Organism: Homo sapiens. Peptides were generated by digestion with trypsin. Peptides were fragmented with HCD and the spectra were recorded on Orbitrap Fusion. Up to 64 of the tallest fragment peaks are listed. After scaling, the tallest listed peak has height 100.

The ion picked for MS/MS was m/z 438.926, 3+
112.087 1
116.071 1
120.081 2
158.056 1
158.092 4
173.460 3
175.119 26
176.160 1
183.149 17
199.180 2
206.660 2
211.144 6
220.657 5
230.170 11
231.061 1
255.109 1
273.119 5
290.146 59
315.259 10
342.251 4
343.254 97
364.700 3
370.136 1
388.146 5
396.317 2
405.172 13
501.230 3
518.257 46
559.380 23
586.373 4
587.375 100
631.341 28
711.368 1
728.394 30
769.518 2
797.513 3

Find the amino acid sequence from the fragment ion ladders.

Converting the precursor at m/z 438.926 (3+) to neutral mass gives 1313.756 Da.

Start at 19.018 (water plus a proton) and follow the y series from the C-terminus:
y1 175.119: +156.101 = R
y2 290.146: +115.027 = D
y3 405.172: +115.026 = D
y4 518.257: +113.085 = L/I
y5 631.341: +113.084 = L/I
y6 728.394: +97.053 = P
From the last y ion to the intact peptide (MH+): 586.37 = residues left unassigned

Reading the b ions from the N-terminus, with a proton (1.007) as the start:
b1 343.254: +342.247 = L/I with the terminal +229.16
b3 587.375: +244.121 = a mass that would fit F + P, or L/I + M
b5 797.513: +210.138 = a mass that would fit L/I + P

Reading, N- to C-terminus: (tmt)-L<gap 244.121>PLLDDR (unresolved stretches are given as masses). I and L are not distinguished.

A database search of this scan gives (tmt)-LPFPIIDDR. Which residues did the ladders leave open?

Gap 244.121 -> PF (244.121)
Total: 1313.755 Da calculated, 1313.756 Da from the precursor.

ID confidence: high
Interpreted peaks: 112.09 -> imm(R-NH3); 120.08 -> imm(F); 158.09 -> y(1)-NH3; 175.12 -> y(1); 183.15 -> int(PI-CO); 211.14 -> int(PI); 230.17 -> whole tag; 231.06 -> int(DD); 273.12 -> y(2)-NH3; 290.15 -> y(2); 315.26 -> a(1); 343.25 -> b(1); 364.70 -> y(6)^2+; 388.15 -> y(3)-NH3; 405.17 -> y(3); 501.23 -> y(4)-NH3; 518.26 -> y(4); 559.38 -> a(3); 587.38 -> b(3); 631.34 -> y(5); 711.37 -> y(6)-NH3; 728.39 -> y(6); 769.52 -> a(5); 797.51 -> b(5)